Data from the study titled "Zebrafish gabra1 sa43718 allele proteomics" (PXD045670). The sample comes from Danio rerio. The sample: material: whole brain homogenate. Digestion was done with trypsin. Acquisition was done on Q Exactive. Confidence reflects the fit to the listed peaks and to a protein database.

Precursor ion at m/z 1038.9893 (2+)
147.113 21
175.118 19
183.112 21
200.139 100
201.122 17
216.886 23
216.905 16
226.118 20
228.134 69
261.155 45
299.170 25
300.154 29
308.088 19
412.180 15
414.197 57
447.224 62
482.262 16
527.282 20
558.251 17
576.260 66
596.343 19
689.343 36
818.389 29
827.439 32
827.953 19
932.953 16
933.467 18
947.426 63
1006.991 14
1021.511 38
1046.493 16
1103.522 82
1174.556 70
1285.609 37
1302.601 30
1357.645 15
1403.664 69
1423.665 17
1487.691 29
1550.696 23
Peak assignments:
147.113  y1+
261.155  y2+
447.224  y4+
576.260  y5+
689.343  y6+
818.389  y7+
947.426  y8+
1046.493  y9+
1103.522  y10+
1174.556  y11+
1302.601  y12+
1403.664  y13+
1550.696  y14+
228.134  b2+
299.170  b3+
414.197  b4+
527.282  b5+
558.251  y5-H2O+
200.139  a2+
1006.991  precursor-CH4SO++
300.154  int IAD
Likeliest peptide: NIADLM[Oxidation]TQAGVEEIEGENK
Match confidence: 0.99
Formula: C85H141N23O35S
Theoretical neutral mass: 2075.9681 Da
Precursor mass error: -2.0 ppm
Matched intensity: 70%
Backbone bonds with an ion: 16 of 18
Protein match: Heat shock factor-binding protein 1 (hsbp1b, Q6PBV8)
Residues: 51-69
Protein's organism: Danio rerio
Observed mass: 2075.964 Da
Order not shown by the fragments: N1-I2, G16-E17